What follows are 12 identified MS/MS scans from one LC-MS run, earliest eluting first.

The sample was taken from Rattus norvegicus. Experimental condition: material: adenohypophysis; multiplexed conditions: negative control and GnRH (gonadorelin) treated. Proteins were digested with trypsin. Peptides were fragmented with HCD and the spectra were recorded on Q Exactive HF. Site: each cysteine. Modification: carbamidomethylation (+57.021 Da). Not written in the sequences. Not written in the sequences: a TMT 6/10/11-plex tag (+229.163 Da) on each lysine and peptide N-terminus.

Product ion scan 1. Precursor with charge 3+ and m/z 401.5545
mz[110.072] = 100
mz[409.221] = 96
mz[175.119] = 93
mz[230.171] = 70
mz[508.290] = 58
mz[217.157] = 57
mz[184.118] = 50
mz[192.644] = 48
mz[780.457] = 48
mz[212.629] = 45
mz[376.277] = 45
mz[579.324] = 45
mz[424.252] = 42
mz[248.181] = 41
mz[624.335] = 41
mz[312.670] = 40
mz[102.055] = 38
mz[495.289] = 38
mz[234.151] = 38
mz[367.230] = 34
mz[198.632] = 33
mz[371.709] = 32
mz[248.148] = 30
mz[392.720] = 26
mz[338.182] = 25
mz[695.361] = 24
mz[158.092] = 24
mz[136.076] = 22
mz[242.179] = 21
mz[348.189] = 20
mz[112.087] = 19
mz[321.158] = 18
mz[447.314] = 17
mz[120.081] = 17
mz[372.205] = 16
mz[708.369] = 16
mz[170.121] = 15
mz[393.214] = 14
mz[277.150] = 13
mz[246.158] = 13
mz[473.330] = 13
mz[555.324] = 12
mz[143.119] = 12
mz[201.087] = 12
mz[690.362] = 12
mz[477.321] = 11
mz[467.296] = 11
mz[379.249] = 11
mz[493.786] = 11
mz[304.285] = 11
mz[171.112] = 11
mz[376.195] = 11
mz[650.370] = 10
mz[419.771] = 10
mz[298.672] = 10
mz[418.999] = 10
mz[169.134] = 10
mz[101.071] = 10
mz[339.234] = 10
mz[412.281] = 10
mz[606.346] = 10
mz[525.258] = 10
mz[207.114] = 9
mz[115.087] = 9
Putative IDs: {"HGAEAVAYR": "99%"}
Elemental formula: C50[13C]4H84N15[15N]O15
Mass error: +0.8 ppm
Intensity explained: 59%
Bond coverage: 8 of 8
Precursor neutral mass: 1201.642 Da
Peak identities:
175.119 y1
338.182 y2
409.221 y3
508.290 y4
579.324 y5
708.369 y6
367.230 b1
184.118 b1++
424.252 b2
212.629 b2++
495.289 b3
248.148 b3++
624.335 b4
312.670 b4++
348.189 b5++
158.092 y1-NH3
321.158 y2-NH3
690.362 y6-H2O
339.234 a1
467.296 a3
143.119 int. AV-CO
171.112 int. AV
201.087 int. AE
102.055 imm. E
110.072 imm. H
112.087 imm. R-NH3
136.076 imm. Y
230.171 intact tag

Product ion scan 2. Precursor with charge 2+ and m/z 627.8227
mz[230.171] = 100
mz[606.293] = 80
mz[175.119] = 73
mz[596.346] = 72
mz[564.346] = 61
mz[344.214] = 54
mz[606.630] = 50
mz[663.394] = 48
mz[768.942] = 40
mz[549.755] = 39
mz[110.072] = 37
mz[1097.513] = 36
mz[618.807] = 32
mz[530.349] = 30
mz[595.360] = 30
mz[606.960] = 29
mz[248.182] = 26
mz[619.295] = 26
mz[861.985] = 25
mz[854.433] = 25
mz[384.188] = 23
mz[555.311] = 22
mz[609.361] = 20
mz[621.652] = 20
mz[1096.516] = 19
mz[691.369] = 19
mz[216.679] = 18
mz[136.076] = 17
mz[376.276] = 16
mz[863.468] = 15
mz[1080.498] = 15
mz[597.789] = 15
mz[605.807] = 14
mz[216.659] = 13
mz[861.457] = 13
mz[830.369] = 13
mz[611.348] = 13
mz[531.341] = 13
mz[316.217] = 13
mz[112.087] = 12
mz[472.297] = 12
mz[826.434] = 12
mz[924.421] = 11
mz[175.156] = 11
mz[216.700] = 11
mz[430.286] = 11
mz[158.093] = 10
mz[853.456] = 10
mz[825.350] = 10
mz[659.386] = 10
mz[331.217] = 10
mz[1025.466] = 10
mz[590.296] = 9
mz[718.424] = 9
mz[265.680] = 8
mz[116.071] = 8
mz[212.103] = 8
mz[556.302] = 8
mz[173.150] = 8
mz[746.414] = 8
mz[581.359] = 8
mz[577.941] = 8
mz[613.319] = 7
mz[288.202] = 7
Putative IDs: {"TVTCYPER": "99%"}
Elemental formula: C51[13C]4H88N13[15N]O17S
Mass error: +2.5 ppm
Intensity explained: 26%
Bond coverage: 6 of 7
Precursor neutral mass: 1253.631 Da
Peak identities:
175.119 y1
825.350 y6
924.421 y7
331.217 b1
430.286 b2
531.341 b3
691.369 b4
854.433 b5
158.093 y1-NH3
384.188 y3-NH3
826.434 a5
618.807 p-H2O++
112.087 imm. R-NH3
136.076 imm. Y
230.171 intact tag

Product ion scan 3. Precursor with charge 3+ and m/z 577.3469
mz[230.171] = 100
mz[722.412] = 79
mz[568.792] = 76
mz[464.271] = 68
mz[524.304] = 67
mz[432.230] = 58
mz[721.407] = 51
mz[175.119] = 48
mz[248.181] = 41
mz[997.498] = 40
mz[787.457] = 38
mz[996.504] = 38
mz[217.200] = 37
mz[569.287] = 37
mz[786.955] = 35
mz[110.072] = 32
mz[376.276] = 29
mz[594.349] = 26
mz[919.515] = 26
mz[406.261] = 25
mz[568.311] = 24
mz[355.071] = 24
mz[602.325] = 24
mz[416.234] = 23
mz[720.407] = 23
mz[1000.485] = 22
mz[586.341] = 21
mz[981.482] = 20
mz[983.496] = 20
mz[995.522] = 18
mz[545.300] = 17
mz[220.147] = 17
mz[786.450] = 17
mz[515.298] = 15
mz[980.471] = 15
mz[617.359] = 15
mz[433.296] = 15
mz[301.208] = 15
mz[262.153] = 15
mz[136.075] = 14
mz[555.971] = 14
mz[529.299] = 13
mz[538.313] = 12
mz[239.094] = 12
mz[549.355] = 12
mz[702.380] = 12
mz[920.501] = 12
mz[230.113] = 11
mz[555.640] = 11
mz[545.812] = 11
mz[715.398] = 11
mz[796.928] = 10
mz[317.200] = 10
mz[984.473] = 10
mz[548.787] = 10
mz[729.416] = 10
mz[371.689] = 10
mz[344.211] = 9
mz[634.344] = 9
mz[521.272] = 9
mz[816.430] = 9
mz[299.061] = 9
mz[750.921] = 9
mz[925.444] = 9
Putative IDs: {"SHKPLDMSK": "90%"}
Elemental formula: C68[13C]12H135N16[15N]3O20S
Mass error: +1.4 ppm
Intensity explained: 16%
Bond coverage: 4 of 8
Precursor neutral mass: 1729.019 Da
Peak identities:
376.276 y1
594.349 y3
919.515 y6
317.200 b1
406.261 b3++
110.072 imm. H
230.171 intact tag

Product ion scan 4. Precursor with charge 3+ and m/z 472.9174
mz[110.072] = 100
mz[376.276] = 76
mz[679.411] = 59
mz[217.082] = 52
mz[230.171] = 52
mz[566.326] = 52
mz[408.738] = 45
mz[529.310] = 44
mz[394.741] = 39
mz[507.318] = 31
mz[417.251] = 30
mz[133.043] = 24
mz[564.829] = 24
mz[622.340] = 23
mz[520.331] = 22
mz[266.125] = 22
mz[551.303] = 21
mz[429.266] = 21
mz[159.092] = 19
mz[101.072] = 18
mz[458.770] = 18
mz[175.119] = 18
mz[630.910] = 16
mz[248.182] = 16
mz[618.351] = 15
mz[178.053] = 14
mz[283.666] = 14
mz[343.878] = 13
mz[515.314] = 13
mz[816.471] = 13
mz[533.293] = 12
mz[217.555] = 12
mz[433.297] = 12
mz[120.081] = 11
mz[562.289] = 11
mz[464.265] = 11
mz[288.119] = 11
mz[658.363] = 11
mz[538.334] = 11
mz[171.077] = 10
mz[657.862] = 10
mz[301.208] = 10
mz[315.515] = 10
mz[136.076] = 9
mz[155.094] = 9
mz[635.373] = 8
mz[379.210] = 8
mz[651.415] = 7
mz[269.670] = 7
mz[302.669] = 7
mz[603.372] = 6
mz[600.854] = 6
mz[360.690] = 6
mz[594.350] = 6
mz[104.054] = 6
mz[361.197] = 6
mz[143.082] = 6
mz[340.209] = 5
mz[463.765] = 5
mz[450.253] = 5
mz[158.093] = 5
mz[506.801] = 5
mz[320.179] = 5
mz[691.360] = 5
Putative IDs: {"YASACQMK": "99%"}
Elemental formula: C55[13C]8H103N13[15N]2O17S2
Mass error: -0.2 ppm
Intensity explained: 25%
Bond coverage: 5 of 7
Precursor neutral mass: 1415.730 Da
Peak identities:
376.276 y1
507.318 y2
635.373 y3
551.303 b3
622.340 b4
618.351 y3-NH3
533.293 b3-H2O
101.072 imm. Q
104.054 imm. M
133.043 imm. C(cam)
136.076 imm. Y
230.171 intact tag

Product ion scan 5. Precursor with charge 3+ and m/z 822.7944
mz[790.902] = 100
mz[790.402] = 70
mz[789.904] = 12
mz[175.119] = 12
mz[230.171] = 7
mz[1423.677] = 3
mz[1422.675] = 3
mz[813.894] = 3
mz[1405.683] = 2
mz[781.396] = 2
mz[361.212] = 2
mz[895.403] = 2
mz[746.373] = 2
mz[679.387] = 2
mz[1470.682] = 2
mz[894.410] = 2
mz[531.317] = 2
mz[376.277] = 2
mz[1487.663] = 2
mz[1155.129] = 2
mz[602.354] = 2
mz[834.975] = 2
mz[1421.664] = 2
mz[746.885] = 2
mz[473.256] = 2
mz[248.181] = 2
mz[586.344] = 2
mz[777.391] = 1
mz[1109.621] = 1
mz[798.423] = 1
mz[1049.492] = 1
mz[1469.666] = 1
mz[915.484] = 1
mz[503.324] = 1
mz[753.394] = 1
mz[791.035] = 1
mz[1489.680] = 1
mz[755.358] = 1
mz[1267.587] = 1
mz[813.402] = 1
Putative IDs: {"QDLPDAMKPHEIQEK": "90%"}
Elemental formula: C100[13C]12H183N24[15N]3O32S
Mass error: +2.3 ppm
Intensity explained: 8%
Bond coverage: 5 of 14
Precursor neutral mass: 2465.361 Da
Peak identities:
376.277 y1
1109.621 y7
834.975 y10++
473.256 b2
586.344 b3
798.423 b5
679.387 b8++
781.396 b5-NH3
230.171 intact tag

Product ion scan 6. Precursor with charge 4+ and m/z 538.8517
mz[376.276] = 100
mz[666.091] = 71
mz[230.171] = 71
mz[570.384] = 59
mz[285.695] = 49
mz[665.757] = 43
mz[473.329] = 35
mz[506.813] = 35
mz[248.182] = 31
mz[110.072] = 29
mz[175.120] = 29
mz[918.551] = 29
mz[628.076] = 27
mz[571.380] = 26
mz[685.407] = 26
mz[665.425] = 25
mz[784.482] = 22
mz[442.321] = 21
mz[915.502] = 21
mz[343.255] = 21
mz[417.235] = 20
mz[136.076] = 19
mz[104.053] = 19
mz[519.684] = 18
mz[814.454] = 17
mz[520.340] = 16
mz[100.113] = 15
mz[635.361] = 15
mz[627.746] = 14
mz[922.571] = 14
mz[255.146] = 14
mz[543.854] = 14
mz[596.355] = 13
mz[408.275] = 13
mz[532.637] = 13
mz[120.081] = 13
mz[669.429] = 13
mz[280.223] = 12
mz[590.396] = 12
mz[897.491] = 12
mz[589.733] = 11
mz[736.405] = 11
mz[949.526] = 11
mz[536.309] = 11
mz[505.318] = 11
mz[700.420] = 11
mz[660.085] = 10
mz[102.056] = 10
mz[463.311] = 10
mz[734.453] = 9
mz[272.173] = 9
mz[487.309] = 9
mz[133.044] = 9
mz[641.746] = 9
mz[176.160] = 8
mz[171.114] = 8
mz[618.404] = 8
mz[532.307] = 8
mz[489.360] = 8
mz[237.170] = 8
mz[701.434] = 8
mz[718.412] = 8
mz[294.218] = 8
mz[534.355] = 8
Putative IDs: {"KVESALIKPINPR": "99%"}
Elemental formula: C90[13C]12H177N22[15N]3O24
Mass error: +3.0 ppm
Intensity explained: 23%
Bond coverage: 8 of 12
Precursor neutral mass: 2151.378 Da
Peak identities:
175.120 y1
272.173 y2
596.355 y5
590.396 y8++
669.429 y10++
294.218 b1++
408.275 b3++
487.309 b5++
543.854 b6++
519.684 b8+++
589.733 b10+++
627.746 b11+++
255.146 y2-NH3
534.355 p-H2O++++
102.056 imm. E
230.171 intact tag
628.076 b11+++ isotope

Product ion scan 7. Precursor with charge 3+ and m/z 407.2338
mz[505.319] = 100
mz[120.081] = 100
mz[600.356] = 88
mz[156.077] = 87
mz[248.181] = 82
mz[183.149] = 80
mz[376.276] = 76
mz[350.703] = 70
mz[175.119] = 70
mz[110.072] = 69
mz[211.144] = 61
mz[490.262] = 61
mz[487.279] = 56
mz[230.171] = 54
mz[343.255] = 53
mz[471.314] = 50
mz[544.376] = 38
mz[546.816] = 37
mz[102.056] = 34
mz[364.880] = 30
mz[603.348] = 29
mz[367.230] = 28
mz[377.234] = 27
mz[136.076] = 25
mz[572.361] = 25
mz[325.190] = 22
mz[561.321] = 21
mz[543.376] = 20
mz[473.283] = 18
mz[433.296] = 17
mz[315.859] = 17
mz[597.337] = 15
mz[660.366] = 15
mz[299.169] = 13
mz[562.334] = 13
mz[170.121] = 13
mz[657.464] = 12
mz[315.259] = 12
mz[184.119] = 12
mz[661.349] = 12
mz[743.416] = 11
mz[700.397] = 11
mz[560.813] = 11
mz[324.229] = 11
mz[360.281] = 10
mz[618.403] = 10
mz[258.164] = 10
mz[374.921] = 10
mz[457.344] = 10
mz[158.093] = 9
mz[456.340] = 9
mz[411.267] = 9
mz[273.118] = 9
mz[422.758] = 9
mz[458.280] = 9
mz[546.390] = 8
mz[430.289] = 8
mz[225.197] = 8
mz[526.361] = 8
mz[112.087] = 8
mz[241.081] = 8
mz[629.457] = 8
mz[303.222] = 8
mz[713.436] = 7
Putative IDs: {"QITSADTVR": "90%"}
Elemental formula: C48[13C]4H91N14[15N]O18
Mass error: +2.0 ppm
Intensity explained: 17%
Bond coverage: 4 of 8
Precursor neutral mass: 1218.680 Da
Peak identities:
175.119 y1
490.262 y4
471.314 b2
572.361 b3
158.093 y1-NH3
544.376 a3
112.087 imm. R-NH3
230.171 intact tag

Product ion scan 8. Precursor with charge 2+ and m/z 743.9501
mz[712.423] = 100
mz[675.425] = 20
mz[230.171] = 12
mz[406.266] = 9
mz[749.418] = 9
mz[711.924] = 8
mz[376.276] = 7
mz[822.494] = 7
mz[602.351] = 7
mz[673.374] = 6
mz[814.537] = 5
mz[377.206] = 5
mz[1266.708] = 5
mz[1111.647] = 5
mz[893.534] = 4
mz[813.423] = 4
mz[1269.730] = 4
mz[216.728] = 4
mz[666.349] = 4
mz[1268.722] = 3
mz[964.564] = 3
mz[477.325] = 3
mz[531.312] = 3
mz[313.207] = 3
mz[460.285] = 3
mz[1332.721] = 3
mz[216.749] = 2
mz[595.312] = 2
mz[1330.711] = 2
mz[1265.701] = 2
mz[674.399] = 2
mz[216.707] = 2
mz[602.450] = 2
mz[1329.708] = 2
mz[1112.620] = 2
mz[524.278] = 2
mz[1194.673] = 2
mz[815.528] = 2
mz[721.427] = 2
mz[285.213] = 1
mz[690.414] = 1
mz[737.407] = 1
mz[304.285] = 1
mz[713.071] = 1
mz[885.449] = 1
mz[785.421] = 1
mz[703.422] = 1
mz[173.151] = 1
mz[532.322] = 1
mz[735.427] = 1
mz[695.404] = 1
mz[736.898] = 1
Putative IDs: {"NLTDPDLIK": "90%"}
Elemental formula: C61[13C]8H117N13[15N]2O20
Mass error: +3.2 ppm
Intensity explained: 12%
Bond coverage: 3 of 8
Precursor neutral mass: 1485.886 Da
Peak identities:
376.276 y1
602.450 y3
814.537 y5
673.374 b4
885.449 b6
735.427 p-NH3++
230.171 intact tag
Looks chimeric with: M(ox)FAAFPTTK (2+, m/z 744.42): y2 477.325, b2 524.278, b3 595.312, b4 666.349, y4 675.425, b5 813.423, y5 822.494, y6 893.534, y7 964.564, y8 1111.647

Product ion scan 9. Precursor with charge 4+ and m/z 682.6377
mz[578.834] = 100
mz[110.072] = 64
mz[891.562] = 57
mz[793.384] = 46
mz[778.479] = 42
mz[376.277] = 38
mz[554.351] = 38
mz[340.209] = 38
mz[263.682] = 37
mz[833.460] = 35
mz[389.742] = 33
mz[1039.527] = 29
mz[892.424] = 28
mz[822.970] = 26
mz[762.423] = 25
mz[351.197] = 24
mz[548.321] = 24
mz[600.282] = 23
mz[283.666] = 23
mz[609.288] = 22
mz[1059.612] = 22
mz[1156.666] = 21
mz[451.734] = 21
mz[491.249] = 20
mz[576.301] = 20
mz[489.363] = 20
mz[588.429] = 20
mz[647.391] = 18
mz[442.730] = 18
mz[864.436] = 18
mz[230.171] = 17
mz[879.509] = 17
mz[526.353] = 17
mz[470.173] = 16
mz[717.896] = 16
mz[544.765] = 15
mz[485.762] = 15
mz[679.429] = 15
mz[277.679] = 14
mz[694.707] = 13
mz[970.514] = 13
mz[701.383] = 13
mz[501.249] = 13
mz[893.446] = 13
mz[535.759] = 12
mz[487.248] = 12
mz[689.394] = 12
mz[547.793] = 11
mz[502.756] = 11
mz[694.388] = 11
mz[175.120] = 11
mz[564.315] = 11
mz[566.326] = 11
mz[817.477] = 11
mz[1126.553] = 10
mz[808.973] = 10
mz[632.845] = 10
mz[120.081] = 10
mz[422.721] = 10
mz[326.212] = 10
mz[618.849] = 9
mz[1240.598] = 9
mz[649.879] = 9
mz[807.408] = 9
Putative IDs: {"RAEEEHLGILGPLIHADVGDK": "99%"}
Elemental formula: C115[13C]8H201N31[15N]2O36
Mass error: +3.5 ppm
Intensity explained: 31%
Bond coverage: 14 of 20
Precursor neutral mass: 2726.522 Da
Peak identities:
376.277 y1
548.321 y3
647.391 y4
762.423 y5
833.460 y6
970.514 y7
485.762 y7++
817.477 y14++
422.721 b5++
491.249 b6++
547.793 b7++
576.301 b8++
632.845 b9++
689.394 b10++
717.896 b11++
822.970 b13++
879.509 b14++
694.388 b17+++
808.973 y14-NH3++
110.072 imm. H
230.171 intact tag
Looks chimeric with: AHQLVLPPCDVVIK (3+, m/z 683.08): y2 489.363, b3 566.326, y3 588.429, b5 778.479, b6 891.562, y7 1059.612, y8 1156.666

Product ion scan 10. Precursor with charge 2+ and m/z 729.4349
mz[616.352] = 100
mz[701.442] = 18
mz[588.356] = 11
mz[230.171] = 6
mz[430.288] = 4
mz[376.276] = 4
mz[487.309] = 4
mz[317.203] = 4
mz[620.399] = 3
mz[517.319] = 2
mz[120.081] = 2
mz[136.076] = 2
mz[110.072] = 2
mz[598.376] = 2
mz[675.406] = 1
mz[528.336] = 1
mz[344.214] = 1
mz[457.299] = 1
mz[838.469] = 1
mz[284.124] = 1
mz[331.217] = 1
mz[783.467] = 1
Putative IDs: {"NLAFYPFK": "90%"}
Elemental formula: C67[13C]8H110N12[15N]2O15
Mass error: +4.7 ppm
Intensity explained: 14%
Bond coverage: 6 of 7
Precursor neutral mass: 1456.855 Da
Peak identities:
376.276 y1
620.399 y3
783.467 y4
344.214 b1
457.299 b2
528.336 b3
675.406 b4
838.469 b5
120.081 imm. F
136.076 imm. Y
230.171 intact tag

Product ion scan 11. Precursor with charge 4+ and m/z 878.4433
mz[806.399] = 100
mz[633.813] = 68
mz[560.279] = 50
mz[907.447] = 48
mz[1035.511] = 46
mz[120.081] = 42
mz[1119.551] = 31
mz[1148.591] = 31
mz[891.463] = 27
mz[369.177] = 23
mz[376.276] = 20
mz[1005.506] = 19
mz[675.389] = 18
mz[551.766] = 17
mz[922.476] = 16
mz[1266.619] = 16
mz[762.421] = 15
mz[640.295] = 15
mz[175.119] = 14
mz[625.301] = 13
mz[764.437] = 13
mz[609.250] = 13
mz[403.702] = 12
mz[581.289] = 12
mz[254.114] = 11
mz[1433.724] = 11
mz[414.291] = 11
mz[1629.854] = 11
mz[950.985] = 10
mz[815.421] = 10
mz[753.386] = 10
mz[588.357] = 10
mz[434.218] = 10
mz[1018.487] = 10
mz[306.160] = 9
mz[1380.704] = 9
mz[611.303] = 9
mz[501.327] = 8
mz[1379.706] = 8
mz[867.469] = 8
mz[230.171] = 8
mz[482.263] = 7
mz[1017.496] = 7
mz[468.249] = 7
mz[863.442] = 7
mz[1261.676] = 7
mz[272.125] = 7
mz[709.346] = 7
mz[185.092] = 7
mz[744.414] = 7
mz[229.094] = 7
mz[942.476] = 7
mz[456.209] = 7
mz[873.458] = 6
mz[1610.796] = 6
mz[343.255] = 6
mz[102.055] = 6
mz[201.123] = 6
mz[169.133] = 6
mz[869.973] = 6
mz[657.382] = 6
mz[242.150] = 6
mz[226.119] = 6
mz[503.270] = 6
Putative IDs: {"IASSSSENNFLSGSPSSPVGDILQTPQFQMR": "99%"}
Elemental formula: C148[13C]4H241N40[15N]O52S
Mass error: +4.0 ppm
Intensity explained: 71%
Bond coverage: 24 of 30
Precursor neutral mass: 3509.744 Da
Peak identities:
175.119 y1
306.160 y2
434.218 y3
581.289 y4
709.346 y5
806.399 y6
403.702 y6++
907.447 y7
1035.511 y8
1148.591 y9
1261.676 y10
1433.724 y12
1629.854 y14
815.421 y14++
950.985 y17++
343.255 b1
414.291 b2
501.327 b3
588.357 b4
675.389 b5
762.421 b6
891.463 b7
1005.506 b8
1119.551 b9
1266.619 b10
1379.706 b11
1610.796 b14
1017.496 y8-H2O
1018.487 y8-NH3
942.476 y17-NH3++
657.382 b5-H2O
744.414 b6-H2O
873.458 b7-H2O
185.092 int. SP
201.123 int. LS
226.119 int. PQ
229.094 int. NN
242.150 int. LQ
254.114 int. SPS-H2O
272.125 int. SPS
369.177 int. PSSP
468.249 int. PSSPV
482.263 int. PVGDI
102.055 imm. E
120.081 imm. F
230.171 intact tag
1380.704 b11 isotope

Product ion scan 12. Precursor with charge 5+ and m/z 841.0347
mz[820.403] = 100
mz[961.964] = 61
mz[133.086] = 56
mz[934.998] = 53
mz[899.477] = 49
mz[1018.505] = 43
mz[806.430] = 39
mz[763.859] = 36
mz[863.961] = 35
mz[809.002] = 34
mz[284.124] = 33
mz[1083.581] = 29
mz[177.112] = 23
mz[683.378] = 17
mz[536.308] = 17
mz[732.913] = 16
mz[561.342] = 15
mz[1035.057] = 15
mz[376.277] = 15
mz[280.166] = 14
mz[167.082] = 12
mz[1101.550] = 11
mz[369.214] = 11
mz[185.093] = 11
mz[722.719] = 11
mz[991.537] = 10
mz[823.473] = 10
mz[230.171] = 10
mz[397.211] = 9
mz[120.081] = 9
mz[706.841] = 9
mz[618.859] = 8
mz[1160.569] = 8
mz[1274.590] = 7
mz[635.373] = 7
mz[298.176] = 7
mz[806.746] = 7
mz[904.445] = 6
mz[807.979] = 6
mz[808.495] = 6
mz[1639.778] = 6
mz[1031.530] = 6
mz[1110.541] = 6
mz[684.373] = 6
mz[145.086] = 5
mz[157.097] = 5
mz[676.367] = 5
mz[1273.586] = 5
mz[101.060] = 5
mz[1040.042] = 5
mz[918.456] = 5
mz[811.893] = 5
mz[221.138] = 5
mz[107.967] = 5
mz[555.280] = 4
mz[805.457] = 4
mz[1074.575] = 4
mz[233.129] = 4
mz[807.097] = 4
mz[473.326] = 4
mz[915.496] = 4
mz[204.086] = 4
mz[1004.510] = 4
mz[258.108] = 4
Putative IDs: {"SQCLAEIEHDNIPADLPSIAADFVEDKEVCK": "99%"}
Elemental formula: C174[13C]12H297N42[15N]3O60S2
Mass error: +1.0 ppm
Intensity explained: 74%
Bond coverage: 21 of 30
Precursor neutral mass: 4200.137 Da
Peak identities:
376.277 y1
536.308 y2
635.373 y3
561.342 y5++
618.859 y6++
683.378 y7++
732.913 y8++
863.961 y10++
899.477 y11++
934.998 y12++
991.537 y13++
1035.057 y14++
1083.581 y15++
722.719 y15+++
918.456 b6
1031.530 b7
1160.569 b8
706.841 b10++
763.859 b11++
1639.778 b12
820.403 b12++
904.445 b14++
961.964 b15++
1018.505 b16++
1110.541 b18++
1074.575 y15-H2O++
811.893 b12-NH3++
1101.550 b18-H2O++
157.097 int. PS-CO
167.082 int. PS-H2O
185.093 int. PS
258.108 int. AAD
280.166 int. LPS-H2O
284.124 int. PAD
298.176 int. LPS
369.214 int. PSIA
397.211 int. IPAD
555.280 int. PSIAAD
120.081 imm. F
230.171 intact tag